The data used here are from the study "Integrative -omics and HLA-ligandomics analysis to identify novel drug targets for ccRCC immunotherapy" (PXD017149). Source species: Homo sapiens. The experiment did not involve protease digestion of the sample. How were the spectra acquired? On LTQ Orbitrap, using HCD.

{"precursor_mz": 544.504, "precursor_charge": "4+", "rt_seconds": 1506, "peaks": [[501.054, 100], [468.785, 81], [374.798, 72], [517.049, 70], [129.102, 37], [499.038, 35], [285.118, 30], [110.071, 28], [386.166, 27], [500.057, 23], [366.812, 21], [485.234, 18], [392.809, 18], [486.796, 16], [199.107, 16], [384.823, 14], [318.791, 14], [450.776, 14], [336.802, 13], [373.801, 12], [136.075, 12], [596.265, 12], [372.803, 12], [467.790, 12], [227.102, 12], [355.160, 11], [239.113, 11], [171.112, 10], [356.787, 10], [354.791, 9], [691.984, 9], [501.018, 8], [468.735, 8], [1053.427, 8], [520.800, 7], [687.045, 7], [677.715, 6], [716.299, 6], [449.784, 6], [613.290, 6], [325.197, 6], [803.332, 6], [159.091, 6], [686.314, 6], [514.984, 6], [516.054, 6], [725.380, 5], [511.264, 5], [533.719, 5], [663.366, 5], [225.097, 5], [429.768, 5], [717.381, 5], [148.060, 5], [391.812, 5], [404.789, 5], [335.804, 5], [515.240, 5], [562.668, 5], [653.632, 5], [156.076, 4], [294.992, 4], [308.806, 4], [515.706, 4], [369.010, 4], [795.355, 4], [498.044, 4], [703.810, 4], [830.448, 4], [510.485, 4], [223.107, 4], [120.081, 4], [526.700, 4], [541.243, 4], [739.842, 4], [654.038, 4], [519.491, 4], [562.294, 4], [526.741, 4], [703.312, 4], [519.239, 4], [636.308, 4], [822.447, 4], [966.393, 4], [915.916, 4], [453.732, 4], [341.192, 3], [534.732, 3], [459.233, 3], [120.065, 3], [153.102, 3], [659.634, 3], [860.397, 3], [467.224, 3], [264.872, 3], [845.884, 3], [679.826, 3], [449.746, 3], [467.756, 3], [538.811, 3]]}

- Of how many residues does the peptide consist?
  Residue count: 18.

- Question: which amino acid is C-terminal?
  E = glutamate.

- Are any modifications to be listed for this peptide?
  No reportable modification.

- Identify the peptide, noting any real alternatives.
  TPEQWKSHKSYSCQVTHE - 0.99

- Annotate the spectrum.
  immonium H (110.071); immonium Y (136.075); y1 (148.060); immonium W (159.091); a2 (171.112); b2 (199.107); y2 (285.118); int(PEQ) (355.160); y3 (386.166); y4-18 (467.224); y4 (485.234); y17(4+) (519.239); y17(4+) 13C (519.491); int(PEQW) (541.243); y5-17 (596.265); y5 (613.290); y16(3+) (659.634); y17(3+) (691.984); y12(2+) (703.312); y12(2+) 13C (703.810); y6 (716.299); y7 (803.332); b14(2+) (845.884); y14(2+) (860.397); y15-17(2+) (915.916); y8 (966.393); y9 (1053.427)